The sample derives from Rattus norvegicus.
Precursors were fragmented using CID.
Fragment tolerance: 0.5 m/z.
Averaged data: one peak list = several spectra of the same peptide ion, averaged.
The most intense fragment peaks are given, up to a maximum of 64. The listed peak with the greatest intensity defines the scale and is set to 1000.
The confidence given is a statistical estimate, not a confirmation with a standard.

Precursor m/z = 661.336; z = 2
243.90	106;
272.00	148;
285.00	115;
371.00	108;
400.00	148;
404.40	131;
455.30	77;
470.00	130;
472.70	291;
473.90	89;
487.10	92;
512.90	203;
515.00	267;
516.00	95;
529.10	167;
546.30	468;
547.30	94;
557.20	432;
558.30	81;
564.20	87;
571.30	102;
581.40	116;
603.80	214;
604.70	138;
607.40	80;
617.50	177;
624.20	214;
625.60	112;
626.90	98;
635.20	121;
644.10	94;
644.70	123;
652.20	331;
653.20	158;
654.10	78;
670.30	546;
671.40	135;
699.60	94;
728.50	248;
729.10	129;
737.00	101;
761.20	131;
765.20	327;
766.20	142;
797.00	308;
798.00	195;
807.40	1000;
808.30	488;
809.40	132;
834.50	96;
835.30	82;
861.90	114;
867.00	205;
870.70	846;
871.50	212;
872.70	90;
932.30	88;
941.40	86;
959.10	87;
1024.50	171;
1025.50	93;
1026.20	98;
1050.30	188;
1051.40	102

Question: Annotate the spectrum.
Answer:
- 272.00: y2
- 371.00: y3
- 557.20: y5
- 670.30: y6
- 807.40: y7
- 472.70: y8 2+
- 546.30: y9 2+
- 603.80: y10 2+
- 515.00: b4
- 765.20: b6
- 1050.30: b9
- 487.10: a4
- 652.20: precursor-H2O 2+
- 516.00: b4 13C
- 558.30: y5 13C
- 671.40: y6 13C
- 766.20: b6 13C
- 808.30: y7 13C
- 1051.40: b9 13C

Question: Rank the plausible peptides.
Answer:
1. DDFHHLSVVPR (0.99)

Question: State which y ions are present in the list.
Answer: y2, y3, y5, y6, y7, y8, y9 and y10.

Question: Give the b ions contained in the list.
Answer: b4, b6 and b9.

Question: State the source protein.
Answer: Glutamate receptor ionotropic, NMDA 2B (Grin2b, Q00960), residues 57 to 67.

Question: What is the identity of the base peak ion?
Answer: m/z 807.40 is assigned as y7, that is, the last 7 residues (HLSVVPR), charge 1+.